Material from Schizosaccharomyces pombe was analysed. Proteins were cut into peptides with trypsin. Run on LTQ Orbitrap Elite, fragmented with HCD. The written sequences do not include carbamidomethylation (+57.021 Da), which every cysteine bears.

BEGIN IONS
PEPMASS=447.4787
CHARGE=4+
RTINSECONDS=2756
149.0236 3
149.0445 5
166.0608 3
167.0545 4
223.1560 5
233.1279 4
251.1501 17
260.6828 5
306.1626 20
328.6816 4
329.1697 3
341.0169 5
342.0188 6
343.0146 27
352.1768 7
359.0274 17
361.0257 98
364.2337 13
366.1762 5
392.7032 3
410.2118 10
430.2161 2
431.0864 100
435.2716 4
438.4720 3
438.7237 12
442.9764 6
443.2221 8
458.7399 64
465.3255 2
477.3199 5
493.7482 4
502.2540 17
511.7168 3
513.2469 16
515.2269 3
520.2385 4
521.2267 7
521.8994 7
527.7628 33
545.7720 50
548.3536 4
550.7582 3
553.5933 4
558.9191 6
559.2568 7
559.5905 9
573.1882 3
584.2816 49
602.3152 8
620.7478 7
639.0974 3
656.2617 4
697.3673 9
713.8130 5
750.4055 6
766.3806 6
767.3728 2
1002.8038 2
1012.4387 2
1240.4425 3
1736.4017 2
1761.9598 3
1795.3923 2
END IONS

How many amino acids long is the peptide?
Its length is 17 residues.

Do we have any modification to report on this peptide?
Nope.

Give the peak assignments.
458.7399 [y9 2+]; 545.7720 [y11 2+]; 584.2816 [b5]; 306.1626 [y9 3+]; 251.1501 [b2]; 502.2540 [y10 2+]; 513.2469 [b4]; 410.2118 [y8 2+]; 697.3673 [b6]; 443.2221 [p-NH3 4+]; 602.3152 [y12 2+]; 442.9764 [p-H2O 4+]; 766.3806 [b7-H2O]; 223.1560 [a2]; 366.1762 [b3]; 328.6816 [y7 2+]; 493.7482 [y10-NH3 2+]; 392.7032 [b7 2+]

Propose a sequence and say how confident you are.
HIDFALSSPYGGGRPGR
Assignment confidence: near certain

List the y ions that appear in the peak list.
y7, y8, y9, y10, y11 and y12.

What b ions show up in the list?
b2, b3, b4, b5, b6 and b7.

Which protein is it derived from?
Small ribosomal subunit protein uS4A (rps901, Q09757), residues 155 to 171; it is shared, with other genes numbering 1.